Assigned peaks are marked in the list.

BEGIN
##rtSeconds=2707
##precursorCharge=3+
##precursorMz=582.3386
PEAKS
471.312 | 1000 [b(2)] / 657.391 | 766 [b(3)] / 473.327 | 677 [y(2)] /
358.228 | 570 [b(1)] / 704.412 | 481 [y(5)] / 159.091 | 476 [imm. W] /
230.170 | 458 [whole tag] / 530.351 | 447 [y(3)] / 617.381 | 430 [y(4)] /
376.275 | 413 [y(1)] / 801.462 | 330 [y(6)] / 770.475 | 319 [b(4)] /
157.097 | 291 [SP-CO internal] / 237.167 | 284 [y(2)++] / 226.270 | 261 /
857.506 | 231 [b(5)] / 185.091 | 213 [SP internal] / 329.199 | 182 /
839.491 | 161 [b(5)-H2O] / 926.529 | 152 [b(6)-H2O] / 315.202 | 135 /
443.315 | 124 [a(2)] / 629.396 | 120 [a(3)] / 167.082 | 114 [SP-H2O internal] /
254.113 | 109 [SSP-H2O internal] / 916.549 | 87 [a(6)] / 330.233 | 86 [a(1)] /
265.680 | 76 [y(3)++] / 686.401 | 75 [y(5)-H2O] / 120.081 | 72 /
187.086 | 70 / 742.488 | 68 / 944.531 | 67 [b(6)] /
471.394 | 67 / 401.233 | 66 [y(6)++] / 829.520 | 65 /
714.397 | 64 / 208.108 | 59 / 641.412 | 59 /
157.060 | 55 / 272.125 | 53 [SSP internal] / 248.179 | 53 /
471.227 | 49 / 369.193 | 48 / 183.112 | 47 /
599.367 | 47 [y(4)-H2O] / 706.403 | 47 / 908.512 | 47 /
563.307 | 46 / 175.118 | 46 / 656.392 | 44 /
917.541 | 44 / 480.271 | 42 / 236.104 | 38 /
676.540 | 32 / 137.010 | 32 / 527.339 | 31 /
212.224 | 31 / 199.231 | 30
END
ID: (+229.16)-QIWLSSPSSGPK(+229.16) - very strong, 99%
Calculated mass: 1743.9925 Da | Mass error: +0.8 ppm | Intensity explained: 82% | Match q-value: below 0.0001 | Protein match: Frataxin, mitochondrial (FXN, Q16595) | Protein positions: 153-164 | Organism: Homo sapiens | Order taken from the database: none

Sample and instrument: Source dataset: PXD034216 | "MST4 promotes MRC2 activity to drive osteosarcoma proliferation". Species of origin: Homo sapiens. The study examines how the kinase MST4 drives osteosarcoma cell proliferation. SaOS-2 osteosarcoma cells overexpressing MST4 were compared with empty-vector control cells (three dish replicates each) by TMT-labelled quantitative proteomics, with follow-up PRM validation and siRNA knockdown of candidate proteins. Sample conditions: strain: SaOS-2; material: osteosarcoma cells; tmt mix: MST4 overexpression and empty vector control, three replicates each. The peptides come from proteins digested with trypsin. Instrument: Orbitrap Fusion (fragmentation by HCD).